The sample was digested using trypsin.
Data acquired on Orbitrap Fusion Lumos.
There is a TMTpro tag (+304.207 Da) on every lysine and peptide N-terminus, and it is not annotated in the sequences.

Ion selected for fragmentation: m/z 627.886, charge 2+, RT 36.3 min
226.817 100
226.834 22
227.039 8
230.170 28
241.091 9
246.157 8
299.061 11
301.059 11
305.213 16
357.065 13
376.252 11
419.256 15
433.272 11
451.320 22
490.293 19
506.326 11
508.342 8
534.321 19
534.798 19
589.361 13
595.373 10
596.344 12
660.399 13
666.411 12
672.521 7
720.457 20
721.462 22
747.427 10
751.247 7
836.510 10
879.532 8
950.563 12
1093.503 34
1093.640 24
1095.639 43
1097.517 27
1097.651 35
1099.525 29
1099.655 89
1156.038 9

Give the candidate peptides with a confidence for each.
NAVASGK
Est. probability: 99%

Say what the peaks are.
451.320 y1, 490.293 b2, 305.213 cleaved tag, 419.256 b1, 660.399 b4, 589.361 b3, 666.411 y4, 836.510 y6, 747.427 b5, 595.373 y3, 508.342 y2

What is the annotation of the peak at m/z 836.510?
The annotation at m/z 836.510 is y6, which stands for the last 6 residues (AVASGK), charge 1+.